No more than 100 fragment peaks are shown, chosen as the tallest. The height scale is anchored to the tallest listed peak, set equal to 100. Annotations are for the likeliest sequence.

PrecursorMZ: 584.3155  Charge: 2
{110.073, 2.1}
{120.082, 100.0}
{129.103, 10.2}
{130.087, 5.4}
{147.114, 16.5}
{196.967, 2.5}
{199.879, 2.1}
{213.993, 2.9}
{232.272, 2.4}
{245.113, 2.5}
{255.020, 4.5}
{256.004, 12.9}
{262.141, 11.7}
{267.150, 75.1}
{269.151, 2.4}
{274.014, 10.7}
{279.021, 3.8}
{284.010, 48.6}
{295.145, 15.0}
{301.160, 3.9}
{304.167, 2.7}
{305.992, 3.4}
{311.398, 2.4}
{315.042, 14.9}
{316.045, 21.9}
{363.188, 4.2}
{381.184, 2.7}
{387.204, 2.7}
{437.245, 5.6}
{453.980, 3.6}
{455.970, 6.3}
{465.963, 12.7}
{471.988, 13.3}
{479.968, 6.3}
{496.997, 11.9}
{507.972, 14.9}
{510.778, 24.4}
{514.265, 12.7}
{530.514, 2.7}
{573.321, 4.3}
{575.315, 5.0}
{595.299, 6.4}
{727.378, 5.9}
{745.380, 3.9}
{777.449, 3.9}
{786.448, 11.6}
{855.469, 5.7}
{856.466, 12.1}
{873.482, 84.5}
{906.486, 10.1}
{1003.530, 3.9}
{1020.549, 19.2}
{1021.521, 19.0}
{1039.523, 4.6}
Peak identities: 120.08 = imm. F, 129.10 = y1-H2O, 130.09 = y1-NH3, 147.11 = y1, 245.11 = y2-NH3, 262.14 = y2, 267.15 = a2, 295.15 = b2, 301.16 = SGR internal, 363.19 = y3, 437.25 = y8++, 510.78 = y9++, 573.32 = y5, 595.30 = b5, 786.45 = y7, 855.47 = y8-H2O, 873.48 = y8, 906.49 = b8, 1003.53 = y9-NH3, 1020.55 = y9, 1021.52 = b9
Rank 1: FFSGRPLTDK (confidence 99%)
Monoisotopic mass: 1166.6084 Da; Precursor mass error: +6.9 ppm; Intensity explained: 62%; From protein: Ubiquitin domain-containing protein 2 (UBTD2, Q8WUN7); Organism: Homo sapiens; Neutral mass: 1166.616 Da; Stretches of unproven order: G4-R5, P6-L7

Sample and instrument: Species: Homo sapiens. The fragmentation method was HCD.